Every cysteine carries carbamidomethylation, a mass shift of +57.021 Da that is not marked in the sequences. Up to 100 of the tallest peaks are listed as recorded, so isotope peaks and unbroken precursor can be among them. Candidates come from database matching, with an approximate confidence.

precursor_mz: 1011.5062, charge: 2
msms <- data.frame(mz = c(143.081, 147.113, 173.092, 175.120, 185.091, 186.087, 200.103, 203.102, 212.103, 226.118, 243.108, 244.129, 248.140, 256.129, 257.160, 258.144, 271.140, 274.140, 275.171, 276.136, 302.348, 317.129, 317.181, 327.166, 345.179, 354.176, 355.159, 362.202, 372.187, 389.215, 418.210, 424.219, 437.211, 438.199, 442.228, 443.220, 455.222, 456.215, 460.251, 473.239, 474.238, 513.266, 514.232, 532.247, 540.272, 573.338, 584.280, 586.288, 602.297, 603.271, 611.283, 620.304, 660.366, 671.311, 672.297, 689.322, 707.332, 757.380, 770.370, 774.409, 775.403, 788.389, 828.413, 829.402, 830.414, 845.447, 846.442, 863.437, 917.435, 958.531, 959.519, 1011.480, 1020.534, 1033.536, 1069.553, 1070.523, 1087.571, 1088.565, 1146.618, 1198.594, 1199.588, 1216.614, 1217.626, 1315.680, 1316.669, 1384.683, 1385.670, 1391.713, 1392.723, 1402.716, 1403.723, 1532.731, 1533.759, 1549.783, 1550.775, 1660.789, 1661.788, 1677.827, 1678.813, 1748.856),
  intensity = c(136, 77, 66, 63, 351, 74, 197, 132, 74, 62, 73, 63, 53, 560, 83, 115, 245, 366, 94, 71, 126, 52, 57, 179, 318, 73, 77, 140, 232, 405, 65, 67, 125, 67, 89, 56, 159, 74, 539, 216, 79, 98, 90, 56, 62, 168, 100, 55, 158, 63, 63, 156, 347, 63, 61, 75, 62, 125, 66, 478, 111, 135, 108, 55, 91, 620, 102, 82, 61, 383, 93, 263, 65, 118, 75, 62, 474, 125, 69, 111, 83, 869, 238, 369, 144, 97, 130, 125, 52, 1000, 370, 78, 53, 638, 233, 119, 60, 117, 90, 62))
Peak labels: 143.08 -> internal-AA | 147.11 -> y1 | 173.09 -> internal-TA | 185.09 -> b2-18 | 186.09 -> internal-AN | 200.10 -> internal-AQ | 203.10 -> b2 | 226.12 -> internal-TAA-18 | 243.11 -> internal-NQ | 244.13 -> internal-TAA | 248.14 -> internal-QF-28 | 256.13 -> b3-18 | 257.16 -> y2-18 | 258.14 -> y2-17 | 271.14 -> internal-AAQ | 274.14 -> b3 | 275.17 -> y2 | 276.14 -> internal-QF | 317.18 -> a4 | 327.17 -> b4-18 | 345.18 -> b4 | 372.19 -> y3-17 | 389.22 -> y3 | 418.21 -> internal-AAQF | 443.22 -> y4-17 | 455.22 -> b5-18 | 460.25 -> y4 | 473.24 -> b5 | 573.34 -> y5 | 602.30 -> b6-18 | 603.27 -> b6-17 | 620.30 -> b6 | 660.37 -> y6 | 689.32 -> b7-18 | 707.33 -> b7 | 757.38 -> y7-17 | 774.41 -> y7 | 775.40 -> y14^2 | 788.39 -> b8-18 | 828.41 -> y8-17 | 830.41 -> y15-18^2 | 845.45 -> y8 | 917.44 -> b9-18 | 958.53 -> y9 | 1069.55 -> y10-18 | 1087.57 -> y10 | 1088.57 -> y10 M+1 | 1198.59 -> y11-18 | 1199.59 -> y11-18 M+1 | 1216.61 -> y11 | 1217.63 -> y11 M+1 | 1315.68 -> y12 | 1402.72 -> y13 | 1403.72 -> y13 M+1 | 1549.78 -> y14 | 1550.78 -> y14 M+1
Proposed peptides:
1) TTAAQFSVEELANSLANQK (confidence 99%)
Modified residues: none; Molecular formula: C86H140N24O32; Theoretical neutral mass: 2021.0065 Da; Explained intensity: 77%; Bond coverage: 17 of 18; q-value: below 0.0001; Species: Giardia duodenalis; Residues whose order the peaks leave open: none

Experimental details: The material is from Giardia duodenalis assemblage B. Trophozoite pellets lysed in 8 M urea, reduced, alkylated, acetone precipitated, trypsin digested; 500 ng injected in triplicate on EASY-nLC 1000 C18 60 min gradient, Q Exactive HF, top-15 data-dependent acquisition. Conditions of this sample: strain: WBC6; material: trophozoites; genotype: wild type (untransfected); medium: modified TYI-S-33. Peptides were produced with trypsin as the protease. MS/MS on Q Exactive HF, fragmentation by HCD.